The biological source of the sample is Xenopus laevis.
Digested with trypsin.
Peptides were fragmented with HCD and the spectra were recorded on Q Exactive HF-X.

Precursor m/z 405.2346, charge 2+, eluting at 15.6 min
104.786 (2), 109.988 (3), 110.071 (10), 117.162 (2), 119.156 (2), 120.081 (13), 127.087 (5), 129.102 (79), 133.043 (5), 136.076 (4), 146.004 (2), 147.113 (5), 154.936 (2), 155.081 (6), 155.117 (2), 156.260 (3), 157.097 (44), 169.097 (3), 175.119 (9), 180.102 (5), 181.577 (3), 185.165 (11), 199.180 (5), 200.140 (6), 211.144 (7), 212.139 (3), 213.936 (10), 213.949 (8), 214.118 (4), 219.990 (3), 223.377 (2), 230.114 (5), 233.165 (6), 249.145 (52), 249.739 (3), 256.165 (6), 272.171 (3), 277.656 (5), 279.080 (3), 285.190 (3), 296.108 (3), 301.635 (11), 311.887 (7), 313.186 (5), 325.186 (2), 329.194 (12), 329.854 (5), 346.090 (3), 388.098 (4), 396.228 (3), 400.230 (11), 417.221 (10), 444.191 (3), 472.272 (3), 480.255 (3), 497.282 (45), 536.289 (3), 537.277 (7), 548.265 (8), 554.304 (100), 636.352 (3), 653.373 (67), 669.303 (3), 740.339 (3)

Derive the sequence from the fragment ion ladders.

The neutral mass of the precursor (m/z 405.2346, 2+) is 808.455 Da.

y series, C-terminal residue first, counted from water plus a proton (19.018):
y1 175.119: +156.101 = R
y2 272.171: +97.052 = P
y3 329.194: +57.023 = G
y4 400.230: +71.036 = A
y5 497.282: +97.052 = P
y6 554.304: +57.022 = G
y7 653.373: +99.069 = V
Beyond the last y ion, up to the whole peptide (MH+): 156.09 = a gap consistent with R, or G + V

From the N-terminus, the b series, with one proton (1.007) as its origin:
b 157.097: +156.090 = a gap consistent with R, or G + V
b 256.165: +99.068 = V
b 313.186: +57.021 = G

Combined: <156.090>VGPAGPR. These steps give only the mass of each gap.

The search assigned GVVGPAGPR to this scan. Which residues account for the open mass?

The gap of 156.090 is GV, calculated 156.090.
The whole peptide comes to 808.456 Da, against 808.455 measured.

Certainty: firm
Labelled peaks:
mz,ion
554.304,y6+
129.102,a2+
653.373,y7+
249.145,y5++
497.282,y5+
157.097,b2+
329.194,y3+
400.230,y4+
175.119,y1+
537.277,y6-NH3+
256.165,b3+
155.081,int. GP
277.656,y6++
127.087,int. GP-CO
313.186,b4+
480.255,y5-NH3+
272.171,y2+
285.190,a4+
396.228,precursor-H2O++
636.352,y7-NH3+
169.097,int. PA
325.186,int. VGPA